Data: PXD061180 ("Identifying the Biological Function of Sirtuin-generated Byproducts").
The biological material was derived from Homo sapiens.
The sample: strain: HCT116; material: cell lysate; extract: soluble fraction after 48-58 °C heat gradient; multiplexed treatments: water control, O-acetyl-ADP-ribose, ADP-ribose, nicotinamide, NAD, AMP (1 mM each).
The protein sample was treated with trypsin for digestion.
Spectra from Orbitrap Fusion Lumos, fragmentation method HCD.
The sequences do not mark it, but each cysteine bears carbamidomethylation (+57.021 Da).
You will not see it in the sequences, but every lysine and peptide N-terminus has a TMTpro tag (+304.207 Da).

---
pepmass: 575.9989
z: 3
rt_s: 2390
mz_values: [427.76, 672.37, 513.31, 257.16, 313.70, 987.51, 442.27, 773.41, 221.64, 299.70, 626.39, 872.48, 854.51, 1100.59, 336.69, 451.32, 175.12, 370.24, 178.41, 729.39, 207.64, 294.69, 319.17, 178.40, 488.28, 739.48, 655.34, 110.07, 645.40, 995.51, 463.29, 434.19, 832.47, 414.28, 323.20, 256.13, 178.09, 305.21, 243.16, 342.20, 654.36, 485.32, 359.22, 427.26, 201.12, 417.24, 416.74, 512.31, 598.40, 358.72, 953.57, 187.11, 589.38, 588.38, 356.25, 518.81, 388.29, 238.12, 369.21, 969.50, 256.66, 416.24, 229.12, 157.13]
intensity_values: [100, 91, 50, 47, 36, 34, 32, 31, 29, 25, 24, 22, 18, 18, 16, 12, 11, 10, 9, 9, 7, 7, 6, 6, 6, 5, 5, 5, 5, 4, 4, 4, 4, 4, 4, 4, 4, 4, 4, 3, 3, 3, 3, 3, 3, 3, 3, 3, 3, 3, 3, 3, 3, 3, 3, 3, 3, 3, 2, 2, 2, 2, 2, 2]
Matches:
* HALLDVTPSAIER: secure
Modifications: only the fixed ones; Theoretical neutral mass: 1724.9746 Da; Mass error: +0.2 ppm; Bond coverage: 10 of 12; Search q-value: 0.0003; Taxon: Homo sapiens; Order not fixed by the main ion series: P8-S9, I11-E12
Annotation: {"y1": 175.12, "y3": 417.24, "y4": 488.28, "y6": 672.37, "y6^2": 336.69, "y7": 773.41, "y8": 872.48, "y9": 987.51, "y10": 1100.59, "b1": 442.27, "b1^2": 221.64, "b2": 513.31, "b2^2": 257.16, "b3": 626.39, "b3^2": 313.70, "b4": 739.48, "b4^2": 370.24, "b5": 854.51, "b5^2": 427.76, "b6": 953.57, "y6-H2O": 654.36, "y6-NH3": 655.34, "y9-H2O": 969.50, "b7-H2O^2": 518.81, "a1": 414.28, "a2": 485.32, "a3": 598.40, "internal-VT": 201.12, "internal-LD": 229.12, "internal-PSA-H2O": 238.12, "internal-PSA": 256.13, "internal-LLD": 342.20, "internal-PSAI": 369.21, "immonium H": 110.07, "whole tag": 305.21}